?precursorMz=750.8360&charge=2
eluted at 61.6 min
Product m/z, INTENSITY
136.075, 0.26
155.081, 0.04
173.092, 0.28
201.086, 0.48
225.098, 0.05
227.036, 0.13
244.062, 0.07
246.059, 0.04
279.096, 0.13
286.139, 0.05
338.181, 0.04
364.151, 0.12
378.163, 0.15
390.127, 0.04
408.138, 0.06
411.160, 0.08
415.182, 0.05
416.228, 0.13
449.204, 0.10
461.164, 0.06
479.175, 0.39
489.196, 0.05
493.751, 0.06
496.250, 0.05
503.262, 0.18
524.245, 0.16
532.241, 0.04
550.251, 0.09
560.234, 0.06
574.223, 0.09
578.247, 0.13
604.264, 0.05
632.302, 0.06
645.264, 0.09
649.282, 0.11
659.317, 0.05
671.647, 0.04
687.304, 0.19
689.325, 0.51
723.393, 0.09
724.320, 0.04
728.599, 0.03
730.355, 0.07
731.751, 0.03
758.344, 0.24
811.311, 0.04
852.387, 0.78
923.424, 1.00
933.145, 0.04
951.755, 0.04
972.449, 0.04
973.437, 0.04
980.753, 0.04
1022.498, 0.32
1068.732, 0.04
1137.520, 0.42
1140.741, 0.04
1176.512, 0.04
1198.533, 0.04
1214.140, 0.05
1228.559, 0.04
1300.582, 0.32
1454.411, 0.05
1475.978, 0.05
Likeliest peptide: AEYDVAYGESHLF
Assignment confidence: 99%
PTMs: none; Calculated mass: 1499.6569 Da; Precursor error: +0.4 ppm; Intensity explained: 74%; Bonds covered: 9 of 12; Protein's organism: Homo sapiens; Order not shown by the fragments: A1-E2, H11-F13
What each peak is: {"416.228": "y3", "503.262": "y4", "632.302": "y5", "689.325": "y6", "852.387": "y7", "923.424": "y8", "1022.498": "y9", "1137.520": "y10", "1300.582": "y11", "201.086": "b2", "364.151": "b3", "479.175": "b4", "578.247": "b5", "649.282": "b6", "461.164": "b4-H2O", "560.234": "b5-H2O", "173.092": "a2", "550.251": "a5", "225.098": "int. SH", "279.096": "int. YD", "286.139": "int. DVA", "338.181": "int. SHL", "378.163": "int. YDV", "390.127": "int. EYD-H2O", "408.138": "int. EYD", "411.160": "int. GESH", "449.204": "int. YDVA", "136.075": "imm(Y)"}

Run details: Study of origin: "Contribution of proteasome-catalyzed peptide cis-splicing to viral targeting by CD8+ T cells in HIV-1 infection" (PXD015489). The sample originates from Homo sapiens. The sample: strain: C8166; material: T cell line cells; treatment: HIV-1 IIIB infection; extract: HLA class I-bound peptides (W6/32 immunoprecipitation). The peptides were measured without protease digestion. The mass spectrometer was Orbitrap Fusion Lumos.